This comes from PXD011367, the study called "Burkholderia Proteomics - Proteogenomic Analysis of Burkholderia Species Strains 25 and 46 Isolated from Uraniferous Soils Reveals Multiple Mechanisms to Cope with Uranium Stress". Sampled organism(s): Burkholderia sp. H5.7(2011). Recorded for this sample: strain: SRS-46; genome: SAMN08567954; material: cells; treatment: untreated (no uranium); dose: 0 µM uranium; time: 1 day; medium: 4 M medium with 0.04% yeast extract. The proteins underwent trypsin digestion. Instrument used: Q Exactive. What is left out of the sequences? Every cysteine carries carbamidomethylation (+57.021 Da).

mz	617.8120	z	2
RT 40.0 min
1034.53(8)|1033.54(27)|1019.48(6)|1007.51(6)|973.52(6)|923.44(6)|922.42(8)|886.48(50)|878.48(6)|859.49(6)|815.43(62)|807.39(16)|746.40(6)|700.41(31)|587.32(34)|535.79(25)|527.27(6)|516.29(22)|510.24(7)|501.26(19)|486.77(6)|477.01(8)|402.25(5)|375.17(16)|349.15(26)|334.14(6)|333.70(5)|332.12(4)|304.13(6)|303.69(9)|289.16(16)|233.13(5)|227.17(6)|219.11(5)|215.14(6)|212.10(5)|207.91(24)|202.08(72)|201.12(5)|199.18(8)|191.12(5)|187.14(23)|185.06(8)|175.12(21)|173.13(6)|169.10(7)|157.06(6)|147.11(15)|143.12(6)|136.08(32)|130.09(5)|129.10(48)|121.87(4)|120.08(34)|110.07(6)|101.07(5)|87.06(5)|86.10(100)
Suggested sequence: SNFADLANIGGR
Confidence: tentative
Alternatives: SNFADIANIGGR - tentative
Ions assigned (best match):
- 175.12: y1
- 289.16: y3
- 402.25: y4
- 516.29: y5
- 587.32: y6
- 700.41: y7
- 815.43: y8
- 886.48: y9
- 1033.54: y10
- 202.08: b2
- 349.15: b3
- 185.06: b2-NH3
- 332.12: b3-NH3
- 191.12: FA-CO internal
- 219.11: FA internal
- 334.14: FAD internal
- 86.10: imm(L/I)
- 87.06: imm(N)
- 120.08: imm(F)